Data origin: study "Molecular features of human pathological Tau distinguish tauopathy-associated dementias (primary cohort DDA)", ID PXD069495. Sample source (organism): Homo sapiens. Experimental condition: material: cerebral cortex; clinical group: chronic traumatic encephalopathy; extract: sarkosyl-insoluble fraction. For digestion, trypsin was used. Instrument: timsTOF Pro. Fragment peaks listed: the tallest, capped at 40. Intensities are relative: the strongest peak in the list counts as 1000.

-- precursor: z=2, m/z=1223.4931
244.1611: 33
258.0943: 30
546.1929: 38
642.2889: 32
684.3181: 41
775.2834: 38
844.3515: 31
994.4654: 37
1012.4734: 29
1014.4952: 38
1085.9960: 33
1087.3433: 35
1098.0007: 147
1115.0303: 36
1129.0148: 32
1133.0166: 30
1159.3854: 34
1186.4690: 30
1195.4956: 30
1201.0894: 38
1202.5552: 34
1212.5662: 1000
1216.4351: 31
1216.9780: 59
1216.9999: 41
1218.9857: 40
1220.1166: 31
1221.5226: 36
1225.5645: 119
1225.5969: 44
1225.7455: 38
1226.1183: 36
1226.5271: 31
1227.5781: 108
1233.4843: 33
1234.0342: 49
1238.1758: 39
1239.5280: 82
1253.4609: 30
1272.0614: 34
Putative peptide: GGGVHYEDAC[+71.0371]GELEFGDDETM[+15.9949]K, 60%
Peak annotations: 1186.4690 [y21-17^2+]